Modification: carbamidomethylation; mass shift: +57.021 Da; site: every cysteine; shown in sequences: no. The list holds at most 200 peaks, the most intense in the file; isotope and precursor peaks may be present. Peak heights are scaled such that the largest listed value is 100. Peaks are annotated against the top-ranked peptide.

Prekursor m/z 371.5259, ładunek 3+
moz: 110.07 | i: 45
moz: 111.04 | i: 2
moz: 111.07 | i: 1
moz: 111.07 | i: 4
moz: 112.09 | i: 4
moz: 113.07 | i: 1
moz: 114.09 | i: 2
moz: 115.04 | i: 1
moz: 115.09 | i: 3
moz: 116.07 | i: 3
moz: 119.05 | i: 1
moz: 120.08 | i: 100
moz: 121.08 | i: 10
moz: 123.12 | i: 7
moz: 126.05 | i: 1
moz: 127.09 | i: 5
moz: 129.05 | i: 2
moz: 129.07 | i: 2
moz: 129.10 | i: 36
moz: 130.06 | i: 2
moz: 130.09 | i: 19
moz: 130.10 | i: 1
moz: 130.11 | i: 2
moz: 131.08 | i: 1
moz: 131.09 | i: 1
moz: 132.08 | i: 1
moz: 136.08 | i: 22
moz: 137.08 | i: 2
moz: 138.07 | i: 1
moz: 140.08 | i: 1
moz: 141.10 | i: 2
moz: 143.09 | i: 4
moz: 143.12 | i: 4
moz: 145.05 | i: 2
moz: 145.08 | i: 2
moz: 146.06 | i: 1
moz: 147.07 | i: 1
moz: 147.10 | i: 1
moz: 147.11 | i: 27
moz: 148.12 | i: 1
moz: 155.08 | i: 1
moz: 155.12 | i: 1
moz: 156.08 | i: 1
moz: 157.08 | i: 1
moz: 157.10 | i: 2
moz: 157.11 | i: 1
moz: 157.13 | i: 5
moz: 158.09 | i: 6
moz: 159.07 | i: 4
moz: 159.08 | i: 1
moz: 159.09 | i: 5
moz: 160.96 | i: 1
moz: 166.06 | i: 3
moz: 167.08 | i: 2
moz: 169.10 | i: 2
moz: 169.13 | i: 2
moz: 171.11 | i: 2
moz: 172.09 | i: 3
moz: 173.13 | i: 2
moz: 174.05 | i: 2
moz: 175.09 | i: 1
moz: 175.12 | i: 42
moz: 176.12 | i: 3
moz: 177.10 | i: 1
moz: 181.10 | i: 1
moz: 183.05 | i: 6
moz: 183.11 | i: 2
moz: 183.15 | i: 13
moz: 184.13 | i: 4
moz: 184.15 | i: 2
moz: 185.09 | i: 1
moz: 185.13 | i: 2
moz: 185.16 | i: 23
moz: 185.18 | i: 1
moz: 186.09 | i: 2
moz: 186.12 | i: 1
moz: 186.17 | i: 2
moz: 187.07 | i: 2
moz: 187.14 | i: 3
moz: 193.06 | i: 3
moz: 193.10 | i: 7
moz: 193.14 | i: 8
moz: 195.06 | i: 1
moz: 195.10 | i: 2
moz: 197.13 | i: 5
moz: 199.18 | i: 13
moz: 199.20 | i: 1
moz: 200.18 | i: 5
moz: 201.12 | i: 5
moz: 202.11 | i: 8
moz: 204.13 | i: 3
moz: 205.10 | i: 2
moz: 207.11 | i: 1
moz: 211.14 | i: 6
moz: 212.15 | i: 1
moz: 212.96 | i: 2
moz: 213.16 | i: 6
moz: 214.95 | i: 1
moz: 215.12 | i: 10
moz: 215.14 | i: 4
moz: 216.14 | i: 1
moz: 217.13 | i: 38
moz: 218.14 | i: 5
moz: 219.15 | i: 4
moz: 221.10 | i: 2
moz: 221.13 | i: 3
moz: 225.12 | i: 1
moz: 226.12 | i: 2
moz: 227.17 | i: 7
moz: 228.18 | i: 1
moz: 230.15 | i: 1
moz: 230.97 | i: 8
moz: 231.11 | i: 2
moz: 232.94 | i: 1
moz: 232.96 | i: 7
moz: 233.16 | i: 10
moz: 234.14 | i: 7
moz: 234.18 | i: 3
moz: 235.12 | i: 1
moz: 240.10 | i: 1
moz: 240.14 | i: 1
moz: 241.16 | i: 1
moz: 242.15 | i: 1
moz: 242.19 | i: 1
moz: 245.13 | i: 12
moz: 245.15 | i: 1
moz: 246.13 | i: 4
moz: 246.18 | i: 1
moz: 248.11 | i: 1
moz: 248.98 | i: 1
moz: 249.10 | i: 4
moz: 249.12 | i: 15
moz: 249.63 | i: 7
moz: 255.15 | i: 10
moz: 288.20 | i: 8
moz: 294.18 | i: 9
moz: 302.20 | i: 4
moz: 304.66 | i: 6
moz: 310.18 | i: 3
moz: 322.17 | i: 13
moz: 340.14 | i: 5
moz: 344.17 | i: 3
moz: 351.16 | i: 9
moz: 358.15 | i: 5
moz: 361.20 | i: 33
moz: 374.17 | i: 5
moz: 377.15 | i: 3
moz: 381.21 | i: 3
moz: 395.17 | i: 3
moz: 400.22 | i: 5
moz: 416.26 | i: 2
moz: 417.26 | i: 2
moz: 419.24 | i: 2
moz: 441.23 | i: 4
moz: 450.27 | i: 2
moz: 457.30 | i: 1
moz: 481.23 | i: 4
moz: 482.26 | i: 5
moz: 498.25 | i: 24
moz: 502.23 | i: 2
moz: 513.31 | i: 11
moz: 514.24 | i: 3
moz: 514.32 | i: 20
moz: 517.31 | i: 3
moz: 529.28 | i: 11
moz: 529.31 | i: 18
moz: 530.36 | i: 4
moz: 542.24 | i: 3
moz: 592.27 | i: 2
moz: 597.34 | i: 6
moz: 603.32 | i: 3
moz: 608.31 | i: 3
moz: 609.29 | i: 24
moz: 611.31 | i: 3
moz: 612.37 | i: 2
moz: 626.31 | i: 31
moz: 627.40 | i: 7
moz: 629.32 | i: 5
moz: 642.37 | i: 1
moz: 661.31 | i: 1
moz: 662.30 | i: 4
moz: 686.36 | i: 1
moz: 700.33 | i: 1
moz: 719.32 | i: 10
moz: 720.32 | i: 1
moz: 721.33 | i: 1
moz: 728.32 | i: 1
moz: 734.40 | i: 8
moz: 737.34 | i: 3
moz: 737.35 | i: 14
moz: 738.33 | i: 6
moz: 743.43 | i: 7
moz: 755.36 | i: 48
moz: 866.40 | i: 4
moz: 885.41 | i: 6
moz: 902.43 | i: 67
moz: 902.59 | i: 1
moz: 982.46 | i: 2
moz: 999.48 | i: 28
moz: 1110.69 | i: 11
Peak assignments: y1 +R 175.12; y2 +W 361.20; y3 +H 498.25; y3(2+) 249.63; y4 +Q 626.31; y5 +E 755.36; y6 +F 902.43; y7 +P 999.48; b2 +LP 211.14; y1-18 157.11; y1-17 158.09; y2-17 344.17; y3-17 481.23; y4-18 608.31; y4-17 609.29; y5-18 737.35; y5-17 738.33; y6-17 885.41; y7-17 982.46; a2 183.15; int. PF-28 217.13; int. PF 245.13; int. PFE 374.17; int. EQH-18 377.15; int. EQH 395.17; imm H 110.07; imm R-17 112.09; imm F 120.08; imm W 159.09; imm H+i 111.07; imm F+i 121.08; y1+i 176.12; a2+i 184.15; b2+i 212.15; int. PF-28+i 218.14; int. PF+i 246.13
Suggested sequence: LPFEQHWR
Match probability: 0.99
Close rivals: -
Theoretical neutral mass: 1111.5563 Da; Mass error: -0.4 ppm; Backbone bonds with an ion: 7 of 7; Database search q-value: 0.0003; Observed mass: 1111.556 Da; Residues whose order the peaks leave open: none

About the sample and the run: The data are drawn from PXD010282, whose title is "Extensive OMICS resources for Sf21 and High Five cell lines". Organisms in this study: Spodoptera frugiperda and Trichoplusia ni. Cleaved with trypsin. Fragments with a clear isotope pattern were recalculated as singly charged ions.